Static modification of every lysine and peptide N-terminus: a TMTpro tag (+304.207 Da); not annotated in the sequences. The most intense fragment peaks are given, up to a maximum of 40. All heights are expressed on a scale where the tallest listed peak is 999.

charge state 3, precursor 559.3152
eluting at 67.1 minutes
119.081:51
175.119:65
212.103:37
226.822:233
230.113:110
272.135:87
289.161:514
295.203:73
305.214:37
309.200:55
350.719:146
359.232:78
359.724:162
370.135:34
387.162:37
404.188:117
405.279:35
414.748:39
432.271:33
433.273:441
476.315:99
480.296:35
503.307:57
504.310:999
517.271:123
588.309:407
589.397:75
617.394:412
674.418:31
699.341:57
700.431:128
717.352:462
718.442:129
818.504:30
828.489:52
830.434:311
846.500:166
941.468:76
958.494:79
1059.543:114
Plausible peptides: {"QAITQLEALDNR": 0.99}
Modified residues: only the fixed ones
Formula: C65[13C]7H123N19[15N]2O24
Calculated monoisotopic mass: 1674.9225 Da
Mass error: +0.7 ppm
Intensity explained: 84%
Bond coverage: 11 of 11
Neutral mass: 1674.924 Da
What each peak is: 504.310 b2+, 289.161 y2+, 717.352 y6+, 433.273 b1+, 617.394 b3+, 588.309 y5+, 830.434 y7+, 846.500 b5+, 718.442 b4+, 700.431 b4-H2O+, 517.271 y4+, 404.188 y3+, 1059.543 y9+, 230.113 internal TQ, 476.315 a2+, 272.135 y2-NH3+, 958.494 y8+, 941.468 y8-NH3+, 589.397 a3+, 175.119 y1+, 699.341 y6-H2O+, 828.489 b5-H2O+, 212.103 internal TQ-H2O, 305.214 cleaved tag, 387.162 y3-NH3+, 405.279 a1+, 818.504 a5+

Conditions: The proteins underwent trypsin digestion. The measurements were made on Orbitrap Fusion Lumos.